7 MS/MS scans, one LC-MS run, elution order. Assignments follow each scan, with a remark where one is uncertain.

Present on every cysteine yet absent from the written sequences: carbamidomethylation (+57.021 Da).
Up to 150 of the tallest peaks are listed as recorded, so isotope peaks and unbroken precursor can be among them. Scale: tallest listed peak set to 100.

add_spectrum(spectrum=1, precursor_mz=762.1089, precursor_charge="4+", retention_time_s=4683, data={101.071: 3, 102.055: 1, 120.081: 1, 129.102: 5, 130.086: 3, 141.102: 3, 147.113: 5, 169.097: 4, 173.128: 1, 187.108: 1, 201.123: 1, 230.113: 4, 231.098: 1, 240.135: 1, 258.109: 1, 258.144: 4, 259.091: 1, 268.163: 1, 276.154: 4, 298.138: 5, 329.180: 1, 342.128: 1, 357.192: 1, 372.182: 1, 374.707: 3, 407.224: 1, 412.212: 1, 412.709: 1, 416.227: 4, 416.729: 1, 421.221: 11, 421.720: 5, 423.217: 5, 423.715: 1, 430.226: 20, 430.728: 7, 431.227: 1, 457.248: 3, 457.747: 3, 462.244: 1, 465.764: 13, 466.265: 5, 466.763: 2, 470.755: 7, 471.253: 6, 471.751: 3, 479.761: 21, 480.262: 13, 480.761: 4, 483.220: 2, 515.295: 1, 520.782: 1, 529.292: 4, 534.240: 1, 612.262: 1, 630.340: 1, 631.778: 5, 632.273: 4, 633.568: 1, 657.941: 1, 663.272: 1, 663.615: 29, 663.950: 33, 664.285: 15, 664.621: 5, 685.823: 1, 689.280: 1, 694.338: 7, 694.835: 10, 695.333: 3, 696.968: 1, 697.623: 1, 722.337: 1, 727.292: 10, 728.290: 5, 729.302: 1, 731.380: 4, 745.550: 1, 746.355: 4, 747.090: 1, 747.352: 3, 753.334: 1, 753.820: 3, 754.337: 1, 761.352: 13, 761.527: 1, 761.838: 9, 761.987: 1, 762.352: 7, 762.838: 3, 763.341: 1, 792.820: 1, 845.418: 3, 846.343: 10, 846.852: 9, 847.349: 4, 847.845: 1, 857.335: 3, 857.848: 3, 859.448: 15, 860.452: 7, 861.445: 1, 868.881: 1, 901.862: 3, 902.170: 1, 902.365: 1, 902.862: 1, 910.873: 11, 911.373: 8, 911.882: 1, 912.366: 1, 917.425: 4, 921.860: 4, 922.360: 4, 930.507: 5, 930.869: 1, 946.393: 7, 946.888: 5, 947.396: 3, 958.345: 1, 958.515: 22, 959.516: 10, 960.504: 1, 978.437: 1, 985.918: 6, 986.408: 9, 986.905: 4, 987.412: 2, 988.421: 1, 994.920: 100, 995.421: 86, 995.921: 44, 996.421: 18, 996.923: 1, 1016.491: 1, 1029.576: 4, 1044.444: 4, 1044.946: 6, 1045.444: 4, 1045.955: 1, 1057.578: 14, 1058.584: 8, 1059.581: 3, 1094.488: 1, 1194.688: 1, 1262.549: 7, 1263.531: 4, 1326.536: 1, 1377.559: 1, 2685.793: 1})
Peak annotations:
147.11,y1
276.15,y2
534.24,y4
663.27,y5
1262.55,y10
631.78,y10^2
1377.56,y11
689.28,y11^2
753.82,y12^2
846.34,y14^2
910.87,y15^2
946.39,y16^2
994.92,y17^2
663.62,y17^3
1044.44,y18^2
430.23,b3
630.34,b5
731.38,b6
859.45,b7
958.52,b8
479.76,b8^2
1057.58,b9
529.29,b9^2
129.10,y1-H2O
130.09,y1-NH3
258.14,y2-H2O
901.86,y15-H2O^2
985.92,y17-H2O^2
986.41,y17-NH3^2
412.21,b3-H2O
357.19,b6-H2O^2
421.22,b7-H2O^2
470.76,b8-H2O^2
520.78,b9-NH3^2
141.10,int PA-CO
169.10,int PA
173.13,int TV-CO
201.12,int TV
230.11,int TQ
231.10,int EE-CO
258.11,int QE
259.09,int EE
268.16,int VPA
298.14,int PAE
329.18,int VTQ
483.22,int PAEGQ
612.26,int PAEGQE
101.07,imm Q
102.06,imm E
421.72,b7-H2O^2 isotope
431.23,b3 isotope
471.25,b8-H2O^2 isotope
471.75,b8-H2O^2 2nd isotope
480.26,b8^2 isotope
480.76,b8^2 2nd isotope
663.95,y17^3 isotope
664.29,y17^3 2nd isotope
664.62,y17^3 3rd isotope
846.85,y14^2 isotope
847.35,y14^2 2nd isotope
847.85,y14^2 3rd isotope
860.45,b7 isotope
902.37,y15-H2O^2 isotope
902.86,y15-H2O^2 2nd isotope
911.37,y15^2 isotope
911.88,y15^2 2nd isotope
946.89,y16^2 isotope
947.40,y16^2 2nd isotope
959.52,b8 isotope
986.91,y17-NH3^2 isotope
987.41,y17-NH3^2 2nd isotope
995.42,y17^2 isotope
995.92,y17^2 2nd isotope
996.42,y17^2 3rd isotope
1044.95,y18^2 isotope
1045.44,y18^2 2nd isotope
1058.58,b9 isotope
1059.58,b9 2nd isotope
Peptide: ICRTVTQVVPAEGQEN[Deamidated]GQREEEEEEK
Assignment confidence: firm

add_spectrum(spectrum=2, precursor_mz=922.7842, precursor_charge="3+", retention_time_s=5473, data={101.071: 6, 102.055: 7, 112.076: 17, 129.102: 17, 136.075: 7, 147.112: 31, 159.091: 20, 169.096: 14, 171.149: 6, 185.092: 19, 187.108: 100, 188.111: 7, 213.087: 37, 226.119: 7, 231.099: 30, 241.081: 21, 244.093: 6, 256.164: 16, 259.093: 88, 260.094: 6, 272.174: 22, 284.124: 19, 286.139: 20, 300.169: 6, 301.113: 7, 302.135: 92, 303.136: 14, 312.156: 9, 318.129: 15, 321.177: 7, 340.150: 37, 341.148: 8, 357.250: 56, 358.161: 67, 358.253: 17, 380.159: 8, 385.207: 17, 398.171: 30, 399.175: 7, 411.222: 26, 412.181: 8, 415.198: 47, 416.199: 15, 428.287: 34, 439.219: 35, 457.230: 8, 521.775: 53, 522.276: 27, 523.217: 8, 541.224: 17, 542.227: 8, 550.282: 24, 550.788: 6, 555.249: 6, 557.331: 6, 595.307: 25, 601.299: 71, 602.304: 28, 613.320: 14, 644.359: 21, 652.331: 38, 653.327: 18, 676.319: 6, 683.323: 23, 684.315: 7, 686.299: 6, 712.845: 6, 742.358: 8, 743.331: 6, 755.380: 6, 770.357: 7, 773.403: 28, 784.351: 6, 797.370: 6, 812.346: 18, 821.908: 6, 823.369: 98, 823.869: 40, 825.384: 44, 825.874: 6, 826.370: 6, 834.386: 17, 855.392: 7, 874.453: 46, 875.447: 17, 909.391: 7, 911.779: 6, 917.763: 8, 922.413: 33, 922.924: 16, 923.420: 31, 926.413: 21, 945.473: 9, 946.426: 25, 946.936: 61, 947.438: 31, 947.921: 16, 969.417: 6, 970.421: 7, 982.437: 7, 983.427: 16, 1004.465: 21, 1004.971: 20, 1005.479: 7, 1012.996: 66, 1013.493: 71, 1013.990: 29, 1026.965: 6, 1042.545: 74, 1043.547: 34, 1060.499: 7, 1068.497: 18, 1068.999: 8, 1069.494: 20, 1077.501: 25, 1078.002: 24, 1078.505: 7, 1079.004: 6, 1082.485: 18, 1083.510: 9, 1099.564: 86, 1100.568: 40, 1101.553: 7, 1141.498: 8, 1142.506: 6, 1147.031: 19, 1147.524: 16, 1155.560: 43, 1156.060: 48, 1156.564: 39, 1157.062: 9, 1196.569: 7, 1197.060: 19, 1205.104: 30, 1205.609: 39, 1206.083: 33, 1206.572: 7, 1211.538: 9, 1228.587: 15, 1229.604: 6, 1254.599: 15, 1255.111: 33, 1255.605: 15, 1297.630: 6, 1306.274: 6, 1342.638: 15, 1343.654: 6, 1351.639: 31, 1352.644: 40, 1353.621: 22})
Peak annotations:
147.11,y1
357.25,y3
428.29,y4
557.33,y5
644.36,y6
773.40,y7
874.45,y8
1042.55,y10
521.78,y10^2
1099.56,y11
550.28,y11^2
1228.59,y12
1342.64,y13
1155.56,y21^2
1205.10,y22^2
259.09,b2
358.16,b3
457.23,b4
712.85,b12^2
834.39,b14^2
946.94,b17^2
129.10,y1-H2O
1147.03,y21-NH3^2
1196.57,y22-NH3^2
241.08,b2-H2O
340.15,b3-H2O
439.22,b4-H2O
825.38,b14-H2O^2
825.87,b14-NH3^2
102.06,a1
231.10,a2
169.10,int PA
226.12,int GPA
244.09,int NE
284.12,int EGP
301.11,int NEG
302.14,int ATE
318.13,int TES
411.22,int EAPL
101.07,imm Q
260.09,b2 isotope
303.14,int ATE isotope
358.25,y3 isotope
522.28,y10^2 isotope
550.79,y11^2 isotope
826.37,b14-NH3^2 isotope
947.44,b17^2 isotope
1043.55,y10 isotope
1100.57,y11 isotope
1147.52,y21-NH3^2 isotope
1156.06,y21^2 isotope
1156.56,y21^2 2nd isotope
1157.06,y21^2 3rd isotope
1205.61,y22^2 isotope
Peptide: EEVVK[Acetyl]EPKDEAQNEGPATESEAPLK
Assignment confidence: good
Alternative assignments: EEVVKEPK[Acetyl]DEAQNEGPATESEAPLK - speculative

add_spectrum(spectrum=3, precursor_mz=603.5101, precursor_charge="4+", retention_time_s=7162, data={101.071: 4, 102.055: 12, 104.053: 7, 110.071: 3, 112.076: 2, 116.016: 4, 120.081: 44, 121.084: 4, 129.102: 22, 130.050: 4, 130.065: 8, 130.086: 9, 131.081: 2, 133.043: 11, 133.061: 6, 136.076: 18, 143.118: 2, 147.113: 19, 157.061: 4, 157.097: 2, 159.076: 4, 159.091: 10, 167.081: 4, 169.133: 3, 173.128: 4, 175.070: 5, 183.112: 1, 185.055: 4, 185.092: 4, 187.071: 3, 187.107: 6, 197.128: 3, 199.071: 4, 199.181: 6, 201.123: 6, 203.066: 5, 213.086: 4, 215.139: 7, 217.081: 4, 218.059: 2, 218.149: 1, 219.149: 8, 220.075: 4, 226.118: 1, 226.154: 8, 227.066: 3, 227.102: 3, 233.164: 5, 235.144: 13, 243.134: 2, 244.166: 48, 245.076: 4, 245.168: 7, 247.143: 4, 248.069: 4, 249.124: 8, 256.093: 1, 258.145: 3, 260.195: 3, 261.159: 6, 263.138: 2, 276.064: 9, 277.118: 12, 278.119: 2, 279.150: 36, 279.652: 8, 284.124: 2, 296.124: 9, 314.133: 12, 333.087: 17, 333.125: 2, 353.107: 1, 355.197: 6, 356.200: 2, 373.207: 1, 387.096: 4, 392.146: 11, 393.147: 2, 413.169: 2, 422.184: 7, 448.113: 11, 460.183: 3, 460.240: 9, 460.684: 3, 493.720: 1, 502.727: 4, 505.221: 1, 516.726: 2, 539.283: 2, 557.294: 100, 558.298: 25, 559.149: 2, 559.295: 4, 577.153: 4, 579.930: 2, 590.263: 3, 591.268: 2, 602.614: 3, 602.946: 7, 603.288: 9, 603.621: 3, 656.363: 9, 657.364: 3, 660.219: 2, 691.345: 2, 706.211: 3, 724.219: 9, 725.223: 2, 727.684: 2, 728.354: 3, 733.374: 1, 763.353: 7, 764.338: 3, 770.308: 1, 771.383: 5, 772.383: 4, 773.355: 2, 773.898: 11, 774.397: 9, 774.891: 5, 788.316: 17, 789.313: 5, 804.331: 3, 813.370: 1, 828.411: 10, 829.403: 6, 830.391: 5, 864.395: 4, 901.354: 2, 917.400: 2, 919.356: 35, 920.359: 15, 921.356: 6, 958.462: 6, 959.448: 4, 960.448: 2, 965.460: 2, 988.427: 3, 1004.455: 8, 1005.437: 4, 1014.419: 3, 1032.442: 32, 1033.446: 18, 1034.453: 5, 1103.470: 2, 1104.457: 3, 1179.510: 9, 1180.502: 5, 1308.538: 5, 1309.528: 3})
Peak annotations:
147.11,y1
244.17,y2
373.21,y3
187.11,y3^2
460.24,y4
557.29,y5
279.15,y5^2
656.36,y6
771.38,y7
828.41,y8
1103.47,y10
1005.44,y17^2
203.07,b2
788.32,b7
919.36,b8
460.18,b8^2
1032.44,b9
516.73,b9^2
1179.51,b10
590.26,b10^2
1308.54,b11
129.10,y1-H2O
130.09,y1-NH3
226.15,y2-H2O
355.20,y3-H2O
539.28,y5-H2O
185.06,b2-H2O
256.09,b3-H2O
770.31,b7-H2O
901.35,b8-H2O
175.07,a2
131.08,int SA-CO
157.10,int PS-CO
159.08,int SA
167.08,int PS-H2O
169.13,int VP-CO
185.09,int PS
197.13,int VP
199.07,int SE-H2O
217.08,int SE
218.06,int CG
227.07,int ED-H2O
227.10,int EP
233.16,int IF-CO
245.08,int ED
248.07,int DC-CO
249.12,int FE-CO
261.16,int IF
276.06,int DC
277.12,int FE
296.12,int PSE-H2O
314.13,int PSE
333.09,int DCG
392.15,int FED
448.11,int DCGD
101.07,imm Q
102.06,imm E
104.05,imm M
120.08,imm F
133.04,imm C(cam)
121.08,imm F isotope
245.17,y2 isotope
278.12,int FE isotope
279.65,y5^2 isotope
356.20,y3-H2O isotope
393.15,int FED isotope
460.68,b8^2 isotope
558.30,y5 isotope
657.36,y6 isotope
772.38,y7 isotope
789.31,b7 isotope
920.36,b8 isotope
921.36,b8 2nd isotope
1033.45,b9 isotope
1034.45,b9 2nd isotope
Peptide: DSAQRDDMIFEDCGDVPSEPK
Assignment confidence: firm

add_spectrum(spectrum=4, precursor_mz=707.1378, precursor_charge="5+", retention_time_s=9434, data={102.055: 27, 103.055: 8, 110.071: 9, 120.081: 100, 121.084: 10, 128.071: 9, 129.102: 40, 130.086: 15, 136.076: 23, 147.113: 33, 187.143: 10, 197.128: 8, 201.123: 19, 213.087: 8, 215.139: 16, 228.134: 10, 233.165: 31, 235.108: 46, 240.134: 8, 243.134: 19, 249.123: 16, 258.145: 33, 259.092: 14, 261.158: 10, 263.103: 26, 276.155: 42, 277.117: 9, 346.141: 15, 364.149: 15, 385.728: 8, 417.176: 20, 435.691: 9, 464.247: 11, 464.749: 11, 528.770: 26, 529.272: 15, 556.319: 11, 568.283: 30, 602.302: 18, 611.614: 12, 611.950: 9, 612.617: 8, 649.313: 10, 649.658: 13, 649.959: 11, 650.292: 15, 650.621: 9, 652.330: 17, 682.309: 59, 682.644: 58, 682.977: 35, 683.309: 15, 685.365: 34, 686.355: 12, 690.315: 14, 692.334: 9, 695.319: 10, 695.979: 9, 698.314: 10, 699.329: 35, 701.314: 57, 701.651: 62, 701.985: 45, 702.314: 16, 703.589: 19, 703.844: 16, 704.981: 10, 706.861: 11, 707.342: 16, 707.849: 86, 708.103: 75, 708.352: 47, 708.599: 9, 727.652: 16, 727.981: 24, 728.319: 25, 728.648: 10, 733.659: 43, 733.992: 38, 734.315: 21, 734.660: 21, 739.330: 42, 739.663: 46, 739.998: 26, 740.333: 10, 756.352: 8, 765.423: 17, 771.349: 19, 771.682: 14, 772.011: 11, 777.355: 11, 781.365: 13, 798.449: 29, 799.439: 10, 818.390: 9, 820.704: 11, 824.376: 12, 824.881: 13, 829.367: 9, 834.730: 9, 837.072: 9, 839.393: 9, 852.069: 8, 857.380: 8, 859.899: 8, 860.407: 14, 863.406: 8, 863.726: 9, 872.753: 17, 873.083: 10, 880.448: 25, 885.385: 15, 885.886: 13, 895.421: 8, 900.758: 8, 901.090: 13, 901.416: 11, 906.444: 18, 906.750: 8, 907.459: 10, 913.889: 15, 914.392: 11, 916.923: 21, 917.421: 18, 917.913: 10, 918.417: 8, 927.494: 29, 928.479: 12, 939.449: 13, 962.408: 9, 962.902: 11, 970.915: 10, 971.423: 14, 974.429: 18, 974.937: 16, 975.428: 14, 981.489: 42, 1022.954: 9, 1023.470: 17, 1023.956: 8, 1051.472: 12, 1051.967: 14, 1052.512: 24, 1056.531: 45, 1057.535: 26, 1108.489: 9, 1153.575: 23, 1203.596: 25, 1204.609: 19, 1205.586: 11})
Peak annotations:
147.11,y1
276.16,y2
435.69,y6^2
824.38,y13^2
859.90,y14^2
916.92,y15^2
611.61,y15^3
974.43,y16^2
649.96,y16^3
1022.95,y17^2
682.31,y17^3
1051.47,y18^2
701.31,y18^3
1108.49,y19^2
739.33,y19^3
556.32,b5
685.37,b6
798.45,b7
927.49,b8
464.25,b8^2
1056.53,b9
528.77,b9^2
1203.60,b10
602.30,b10^2
129.10,y1-H2O
130.09,y1-NH3
258.15,y2-H2O
213.09,int PN[Deamidated]
215.14,int EL-CO
228.13,int IN
233.17,int FI-CO
243.13,int EL
249.12,int EF-CO
259.09,int EE
261.16,int FI
277.12,int EF
102.06,imm E
110.07,imm H
120.08,imm F
136.08,imm Y
121.08,imm F isotope
464.75,b8^2 isotope
529.27,b9^2 isotope
611.95,y15^3 isotope
650.29,y16^3 isotope
650.62,y16^3 2nd isotope
682.64,y17^3 isotope
682.98,y17^3 2nd isotope
683.31,y17^3 3rd isotope
701.65,y18^3 isotope
701.99,y18^3 2nd isotope
702.31,y18^3 3rd isotope
739.66,y19^3 isotope
740.00,y19^3 2nd isotope
740.33,y19^3 3rd isotope
824.88,y13^2 isotope
860.41,y14^2 isotope
917.42,y15^2 isotope
974.94,y16^2 isotope
1051.97,y18^2 isotope
1057.54,b9 isotope
1204.61,b10 isotope
Peptide: TNRLAELEEFINGPN[Deamidated]NAHIQQVGDRCYDEK
Assignment confidence: fair
Alternative assignments: TNRLAELEEFINGPNNAHIQQ[Deamidated]VGDRCYDEK - speculative; TNRLAELEEFINGPNN[Deamidated]AHIQQVGDRCYDEK - speculative; TNRLAELEEFINGPNNAHIQ[Deamidated]QVGDRCYDEK - speculative

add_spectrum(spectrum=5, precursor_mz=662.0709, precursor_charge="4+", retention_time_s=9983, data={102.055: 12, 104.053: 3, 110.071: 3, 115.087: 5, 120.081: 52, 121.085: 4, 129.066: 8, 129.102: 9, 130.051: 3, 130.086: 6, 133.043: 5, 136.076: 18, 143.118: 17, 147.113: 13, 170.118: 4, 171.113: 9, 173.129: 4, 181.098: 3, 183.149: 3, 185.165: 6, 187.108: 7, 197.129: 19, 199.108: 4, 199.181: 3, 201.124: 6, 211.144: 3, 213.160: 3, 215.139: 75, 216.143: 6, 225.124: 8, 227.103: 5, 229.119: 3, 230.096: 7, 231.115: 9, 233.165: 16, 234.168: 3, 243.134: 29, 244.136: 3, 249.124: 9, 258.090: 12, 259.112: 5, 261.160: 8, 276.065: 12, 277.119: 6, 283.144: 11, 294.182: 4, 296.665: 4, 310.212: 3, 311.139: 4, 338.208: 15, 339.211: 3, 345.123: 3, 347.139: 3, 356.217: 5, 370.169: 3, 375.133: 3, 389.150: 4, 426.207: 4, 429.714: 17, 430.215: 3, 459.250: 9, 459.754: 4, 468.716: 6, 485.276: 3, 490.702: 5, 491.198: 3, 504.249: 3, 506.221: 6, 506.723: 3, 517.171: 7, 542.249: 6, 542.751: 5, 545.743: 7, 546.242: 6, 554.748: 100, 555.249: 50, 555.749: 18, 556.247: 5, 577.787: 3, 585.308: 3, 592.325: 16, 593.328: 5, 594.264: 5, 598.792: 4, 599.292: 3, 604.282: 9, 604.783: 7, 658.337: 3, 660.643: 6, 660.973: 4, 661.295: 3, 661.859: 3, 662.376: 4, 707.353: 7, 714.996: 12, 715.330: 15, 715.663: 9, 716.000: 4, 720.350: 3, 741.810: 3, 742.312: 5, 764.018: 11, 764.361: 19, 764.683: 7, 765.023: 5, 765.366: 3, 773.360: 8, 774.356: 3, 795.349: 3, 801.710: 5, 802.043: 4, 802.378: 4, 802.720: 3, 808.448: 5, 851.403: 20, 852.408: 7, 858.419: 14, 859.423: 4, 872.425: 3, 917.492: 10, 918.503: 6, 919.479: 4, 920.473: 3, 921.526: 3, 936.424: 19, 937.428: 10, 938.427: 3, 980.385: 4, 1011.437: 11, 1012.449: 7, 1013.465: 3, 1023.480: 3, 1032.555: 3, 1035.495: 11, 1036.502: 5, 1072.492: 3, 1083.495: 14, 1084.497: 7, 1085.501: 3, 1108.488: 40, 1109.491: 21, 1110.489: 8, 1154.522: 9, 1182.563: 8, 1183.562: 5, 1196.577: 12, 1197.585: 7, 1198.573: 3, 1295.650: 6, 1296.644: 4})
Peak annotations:
147.11,y1
592.33,y5
296.67,y5^2
707.35,y6
851.40,y8
426.21,y8^2
1011.44,y9
506.22,y9^2
1108.49,y10
554.75,y10^2
370.17,y10^3
604.28,y11^2
741.81,y13^2
715.00,y18^3
764.02,y19^3
801.71,y20^3
243.13,b2
356.22,b3
129.10,y1-H2O
130.09,y1-NH3
545.74,y10-H2O^2
225.12,b2-H2O
338.21,b3-H2O
485.28,b4-H2O
1032.56,b8-H2O
102.06,a1
215.14,a2
197.13,int VP
230.10,int PC-CO
233.17,int LF-CO
258.09,int PC
261.16,int LF
276.07,int CD
283.14,int FY-CO
311.14,int FY
345.12,int PCS
375.13,int CDV
389.15,int LCD
517.17,int PCSGD
104.05,imm M
120.08,imm F
133.04,imm C(cam)
136.08,imm Y
121.09,imm F isotope
216.14,a2 isotope
234.17,int LF-CO isotope
244.14,b2 isotope
339.21,b3-H2O isotope
506.72,y9^2 isotope
546.24,y10-H2O^2 isotope
555.25,y10^2 isotope
555.75,y10^2 2nd isotope
556.25,y10^2 3rd isotope
593.33,y5 isotope
604.78,y11^2 isotope
715.33,y18^3 isotope
715.66,y18^3 2nd isotope
716.00,y18^3 3rd isotope
742.31,y13^2 isotope
802.04,y20^3 isotope
802.38,y20^3 2nd isotope
802.72,y20^3 3rd isotope
852.41,y8 isotope
1012.45,y9 isotope
1109.49,y10 isotope
1110.49,y10 2nd isotope
Peptide: EILFYDRILCDVPCSGDGTMRK
Assignment confidence: firm

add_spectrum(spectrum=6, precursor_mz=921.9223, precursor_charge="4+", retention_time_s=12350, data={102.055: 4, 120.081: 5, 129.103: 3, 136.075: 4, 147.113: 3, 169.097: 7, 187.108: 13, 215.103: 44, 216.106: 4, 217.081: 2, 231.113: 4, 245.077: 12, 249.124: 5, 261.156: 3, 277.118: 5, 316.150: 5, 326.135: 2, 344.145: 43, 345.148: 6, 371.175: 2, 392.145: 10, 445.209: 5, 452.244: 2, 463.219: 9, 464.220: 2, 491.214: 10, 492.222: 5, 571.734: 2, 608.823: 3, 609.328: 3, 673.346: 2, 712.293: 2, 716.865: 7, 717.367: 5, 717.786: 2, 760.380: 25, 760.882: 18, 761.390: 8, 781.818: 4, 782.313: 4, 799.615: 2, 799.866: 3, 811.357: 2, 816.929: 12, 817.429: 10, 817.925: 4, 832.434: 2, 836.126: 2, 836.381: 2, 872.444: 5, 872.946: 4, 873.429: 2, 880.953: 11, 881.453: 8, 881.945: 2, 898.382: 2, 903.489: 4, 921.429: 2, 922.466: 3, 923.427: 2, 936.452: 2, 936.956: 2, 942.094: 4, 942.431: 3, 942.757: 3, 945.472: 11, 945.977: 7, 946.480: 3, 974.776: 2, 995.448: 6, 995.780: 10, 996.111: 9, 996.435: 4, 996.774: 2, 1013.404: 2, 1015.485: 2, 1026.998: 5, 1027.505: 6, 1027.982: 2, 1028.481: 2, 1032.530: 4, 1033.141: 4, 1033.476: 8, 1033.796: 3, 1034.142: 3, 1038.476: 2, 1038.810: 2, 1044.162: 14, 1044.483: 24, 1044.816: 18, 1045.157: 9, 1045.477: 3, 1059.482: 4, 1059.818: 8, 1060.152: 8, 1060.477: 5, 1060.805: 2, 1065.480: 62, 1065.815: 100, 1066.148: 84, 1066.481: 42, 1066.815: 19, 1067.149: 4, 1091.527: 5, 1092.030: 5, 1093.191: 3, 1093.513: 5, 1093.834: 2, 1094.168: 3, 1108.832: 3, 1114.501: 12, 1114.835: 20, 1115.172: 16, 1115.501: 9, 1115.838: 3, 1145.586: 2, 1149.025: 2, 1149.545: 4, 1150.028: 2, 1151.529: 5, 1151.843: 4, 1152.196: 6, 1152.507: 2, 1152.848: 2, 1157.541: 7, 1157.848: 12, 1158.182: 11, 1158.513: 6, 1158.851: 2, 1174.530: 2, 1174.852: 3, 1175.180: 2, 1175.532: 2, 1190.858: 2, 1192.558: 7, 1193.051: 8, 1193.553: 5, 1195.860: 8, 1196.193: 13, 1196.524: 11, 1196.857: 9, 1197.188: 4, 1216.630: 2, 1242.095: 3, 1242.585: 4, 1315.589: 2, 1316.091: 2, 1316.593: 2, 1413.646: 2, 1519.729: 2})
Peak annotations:
147.11,y1
261.16,y2
832.43,y7
903.49,y8
452.24,y8^2
1032.53,y9
1216.63,y11
608.82,y11^2
673.35,y12^2
716.87,y13^2
1519.73,y14
760.38,y14^2
816.93,y15^2
880.95,y16^2
945.47,y17^2
1027.00,y18^2
1091.53,y19^2
1149.03,y20^2
1192.56,y21^2
1242.10,y22^2
1315.59,y23^2
942.09,y25^3
995.45,y26^3
1033.14,y27^3
1065.48,y28^3
1114.50,y29^3
1157.54,y30^3
1195.86,y31^3
215.10,b2
344.15,b3
491.21,b4
898.38,b15^2
129.10,y1-H2O
1015.49,y9-NH3
872.44,y16-NH3^2
936.45,y17-H2O^2
326.14,b3-H2O
187.11,a2
316.15,a3
463.22,a4
217.08,int SE
245.08,int DE
249.12,int EF-CO
277.12,int EF
371.18,int PLC
392.15,int DEF
712.29,int PLCGHM[Oxidation]
102.06,imm E
120.08,imm F
136.08,imm Y
216.11,b2 isotope
345.15,b3 isotope
464.22,a4 isotope
492.22,b4 isotope
609.33,y11^2 isotope
717.37,y13^2 isotope
760.88,y14^2 isotope
761.39,y14^2 2nd isotope
817.43,y15^2 isotope
817.93,y15^2 2nd isotope
872.95,y16-NH3^2 isotope
881.45,y16^2 isotope
936.96,y17-H2O^2 isotope
942.43,y25^3 isotope
942.76,y25^3 2nd isotope
945.98,y17^2 isotope
946.48,y17^2 2nd isotope
995.78,y26^3 isotope
996.11,y26^3 2nd isotope
1027.51,y18^2 isotope
1033.48,y27^3 isotope
1065.82,y28^3 isotope
1066.15,y28^3 2nd isotope
1066.48,y28^3 3rd isotope
1092.03,y19^2 isotope
1114.84,y29^3 isotope
1115.17,y29^3 2nd isotope
1115.50,y29^3 3rd isotope
1193.05,y21^2 isotope
1193.55,y21^2 2nd isotope
1196.19,y31^3 isotope
1196.52,y31^3 2nd isotope
1196.86,y31^3 3rd isotope
1316.09,y23^2 isotope
1316.59,y23^2 2nd isotope
Peptide: VDEFPLCGHM[Oxidation]VSDEYEQLSSEALEAARICANK
Assignment confidence: firm

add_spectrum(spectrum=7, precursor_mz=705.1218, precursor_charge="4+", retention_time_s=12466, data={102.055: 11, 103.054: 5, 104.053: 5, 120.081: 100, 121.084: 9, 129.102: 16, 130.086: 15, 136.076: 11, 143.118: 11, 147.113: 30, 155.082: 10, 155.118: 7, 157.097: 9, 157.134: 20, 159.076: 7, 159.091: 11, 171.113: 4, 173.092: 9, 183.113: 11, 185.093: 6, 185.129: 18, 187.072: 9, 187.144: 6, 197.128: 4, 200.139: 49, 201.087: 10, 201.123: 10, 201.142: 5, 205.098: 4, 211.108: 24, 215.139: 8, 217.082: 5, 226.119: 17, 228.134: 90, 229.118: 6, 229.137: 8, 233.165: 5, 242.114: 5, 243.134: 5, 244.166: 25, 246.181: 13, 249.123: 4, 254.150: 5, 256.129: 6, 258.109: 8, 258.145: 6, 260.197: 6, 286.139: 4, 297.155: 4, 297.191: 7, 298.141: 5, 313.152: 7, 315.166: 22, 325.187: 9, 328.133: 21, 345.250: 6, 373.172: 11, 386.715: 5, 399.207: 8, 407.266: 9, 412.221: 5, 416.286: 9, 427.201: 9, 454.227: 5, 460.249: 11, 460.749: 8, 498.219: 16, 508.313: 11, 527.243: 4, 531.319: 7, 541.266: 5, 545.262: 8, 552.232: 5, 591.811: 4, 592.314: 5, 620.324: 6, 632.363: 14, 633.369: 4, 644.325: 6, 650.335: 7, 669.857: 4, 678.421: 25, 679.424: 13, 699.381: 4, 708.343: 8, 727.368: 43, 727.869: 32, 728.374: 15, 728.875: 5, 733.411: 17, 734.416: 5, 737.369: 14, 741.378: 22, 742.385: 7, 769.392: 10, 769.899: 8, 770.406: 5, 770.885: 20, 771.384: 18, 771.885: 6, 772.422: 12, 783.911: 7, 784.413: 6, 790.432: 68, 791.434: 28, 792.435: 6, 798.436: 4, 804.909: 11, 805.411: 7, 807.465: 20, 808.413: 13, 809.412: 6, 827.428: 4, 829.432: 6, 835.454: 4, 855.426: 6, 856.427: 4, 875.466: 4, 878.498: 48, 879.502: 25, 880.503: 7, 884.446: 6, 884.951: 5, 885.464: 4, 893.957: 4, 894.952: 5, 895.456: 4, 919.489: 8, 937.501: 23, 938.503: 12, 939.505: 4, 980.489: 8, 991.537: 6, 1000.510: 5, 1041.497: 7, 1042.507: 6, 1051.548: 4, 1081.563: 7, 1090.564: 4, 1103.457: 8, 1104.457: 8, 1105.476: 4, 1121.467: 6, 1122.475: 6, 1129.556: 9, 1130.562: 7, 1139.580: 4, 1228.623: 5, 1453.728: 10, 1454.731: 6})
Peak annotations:
147.11,y1
246.18,y2
345.25,y3
416.29,y4
531.32,y5
632.36,y6
733.41,y7
790.43,y8
937.50,y9
228.13,b2
315.17,b3
412.22,b4
855.43,b9
884.45,b18^2
129.10,y1-H2O
130.09,y1-NH3
772.42,y8-H2O
386.72,y8-H2O^2
919.49,y9-H2O
460.25,y9-H2O^2
1081.56,y21-NH3^2
211.11,b2-NH3
297.16,b3-H2O
298.14,b3-NH3
200.14,a2
827.43,a9
143.12,int AV-CO
155.08,int PG
157.10,int GV
159.08,int TG
171.11,int AV
183.11,int LS-H2O
185.09,int SP
187.07,int DA
187.14,int IT-CO
197.13,int IT-H2O
201.12,int LS
205.10,int FG
215.14,int IT
217.08,int ES
226.12,int PGA
229.12,int VE
242.11,int SPG
258.15,int TGV
286.14,int DAV
313.15,int SPGA
325.19,int PGAV
373.17,int TGVD
454.23,int PGAVE
102.06,imm E
120.08,imm F
121.08,imm F isotope
201.14,a2 isotope
229.14,b2 isotope
460.75,y9-H2O^2 isotope
633.37,y6 isotope
734.42,y7 isotope
791.43,y8 isotope
792.44,y8 2nd isotope
856.43,b9 isotope
884.95,b18^2 isotope
938.50,y9 isotope
939.51,y9 2nd isotope
Peptide: NLSPGAVESDVRGITGVDLFGTTDAVVK
Assignment confidence: firm

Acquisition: Species of origin: Homo sapiens. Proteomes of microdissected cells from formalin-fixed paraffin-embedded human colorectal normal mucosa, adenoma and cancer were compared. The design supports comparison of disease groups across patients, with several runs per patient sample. The proteins underwent trypsin digestion. The method of fragmentation was HCD.